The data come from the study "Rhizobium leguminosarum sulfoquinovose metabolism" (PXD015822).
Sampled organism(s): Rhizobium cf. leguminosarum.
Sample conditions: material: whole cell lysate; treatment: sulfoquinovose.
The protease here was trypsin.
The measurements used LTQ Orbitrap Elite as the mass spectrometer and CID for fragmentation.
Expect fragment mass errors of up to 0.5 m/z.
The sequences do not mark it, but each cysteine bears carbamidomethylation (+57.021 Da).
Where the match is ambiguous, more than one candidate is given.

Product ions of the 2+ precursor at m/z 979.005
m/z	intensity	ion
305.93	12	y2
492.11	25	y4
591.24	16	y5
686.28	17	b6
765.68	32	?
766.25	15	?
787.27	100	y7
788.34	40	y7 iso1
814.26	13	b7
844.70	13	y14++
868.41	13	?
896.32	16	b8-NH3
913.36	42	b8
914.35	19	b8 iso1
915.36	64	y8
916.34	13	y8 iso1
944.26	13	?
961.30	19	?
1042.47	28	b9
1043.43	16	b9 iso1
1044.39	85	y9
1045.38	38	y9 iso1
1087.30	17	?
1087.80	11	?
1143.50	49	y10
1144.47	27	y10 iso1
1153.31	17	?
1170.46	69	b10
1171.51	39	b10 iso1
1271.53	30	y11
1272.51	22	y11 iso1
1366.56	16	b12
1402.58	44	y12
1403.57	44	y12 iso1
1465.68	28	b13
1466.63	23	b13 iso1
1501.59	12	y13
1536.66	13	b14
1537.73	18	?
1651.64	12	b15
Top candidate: VGLWVMQVEQPVVADMR
Confidence: 99%
Formula: C87H141N23O24S2; Monoisotopic mass: 1955.9961 Da; Bond coverage: 12 of 16; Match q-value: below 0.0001; Residues whose order the peaks leave open: V1-L3, P11-V12, M16-R17